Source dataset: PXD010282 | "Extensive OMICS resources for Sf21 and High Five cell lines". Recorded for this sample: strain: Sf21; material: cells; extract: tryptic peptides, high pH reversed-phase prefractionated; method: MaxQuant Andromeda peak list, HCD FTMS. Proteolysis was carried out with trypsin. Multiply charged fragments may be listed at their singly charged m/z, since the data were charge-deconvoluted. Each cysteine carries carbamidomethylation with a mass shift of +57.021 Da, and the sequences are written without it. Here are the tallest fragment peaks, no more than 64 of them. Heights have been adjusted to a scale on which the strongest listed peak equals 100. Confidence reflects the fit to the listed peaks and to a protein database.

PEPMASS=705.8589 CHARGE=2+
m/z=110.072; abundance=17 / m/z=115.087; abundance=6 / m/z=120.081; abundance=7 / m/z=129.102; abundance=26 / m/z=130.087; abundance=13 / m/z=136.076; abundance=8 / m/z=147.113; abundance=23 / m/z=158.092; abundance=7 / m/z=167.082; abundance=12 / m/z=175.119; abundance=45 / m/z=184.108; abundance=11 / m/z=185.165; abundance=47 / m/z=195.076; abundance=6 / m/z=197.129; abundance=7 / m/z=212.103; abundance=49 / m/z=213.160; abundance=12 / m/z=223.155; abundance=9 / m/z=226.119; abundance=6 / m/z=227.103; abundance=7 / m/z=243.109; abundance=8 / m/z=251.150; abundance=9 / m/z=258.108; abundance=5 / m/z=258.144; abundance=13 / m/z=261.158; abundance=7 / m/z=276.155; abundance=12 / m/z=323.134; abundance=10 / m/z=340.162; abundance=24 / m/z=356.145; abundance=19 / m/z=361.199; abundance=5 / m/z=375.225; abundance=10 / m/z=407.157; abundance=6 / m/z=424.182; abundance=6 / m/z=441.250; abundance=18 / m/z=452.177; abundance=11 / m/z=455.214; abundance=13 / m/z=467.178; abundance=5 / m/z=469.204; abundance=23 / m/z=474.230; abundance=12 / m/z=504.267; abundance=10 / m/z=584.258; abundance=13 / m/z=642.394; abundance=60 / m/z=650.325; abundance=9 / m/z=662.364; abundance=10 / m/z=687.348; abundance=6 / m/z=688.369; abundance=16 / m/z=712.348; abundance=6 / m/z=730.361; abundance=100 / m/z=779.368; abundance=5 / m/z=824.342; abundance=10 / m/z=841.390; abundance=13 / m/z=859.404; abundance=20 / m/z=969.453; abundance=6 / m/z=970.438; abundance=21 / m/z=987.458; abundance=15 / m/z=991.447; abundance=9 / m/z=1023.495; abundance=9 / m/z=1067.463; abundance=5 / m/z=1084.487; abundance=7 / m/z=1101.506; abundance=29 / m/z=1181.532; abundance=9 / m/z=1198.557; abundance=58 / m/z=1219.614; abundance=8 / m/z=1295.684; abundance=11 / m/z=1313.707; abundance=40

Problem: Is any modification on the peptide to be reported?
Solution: No, none.

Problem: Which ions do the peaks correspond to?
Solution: y1 at 147.113; y2 at 276.155; y3 at 375.225; y4 at 504.267; y6 at 730.361; y7 at 859.404; y8 at 987.458; y9 at 1101.506; y10 at 1198.557; b2 at 213.160; y1-H2O at 129.102; y1-NH3 at 130.087; y2-H2O at 258.144; y6-H2O at 712.348; y7-H2O at 841.390; y8-H2O at 969.453; y8-NH3 at 970.438; y9-NH3 at 1084.487; y10-NH3 at 1181.532; a2 at 185.165; internal PN-CO at 184.108; internal VP at 197.129; internal PN at 212.103; internal EP at 227.103; internal NQ at 243.109; internal QE at 258.108; internal PNQ at 340.162; internal EPE at 356.145; internal PEEV at 455.214; internal PNQE at 469.204; internal PEEVE at 584.258

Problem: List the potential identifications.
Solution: IVPNQEPEEVEK (99%)

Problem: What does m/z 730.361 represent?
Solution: The peak at m/z 730.361 belongs to y6, i.e. the last 6 residues (PEEVEK), charge 1+.

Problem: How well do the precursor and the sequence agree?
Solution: Computed m/z 705.8592, giving -0.4 ppm error.

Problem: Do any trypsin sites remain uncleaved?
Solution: The peptide contains none.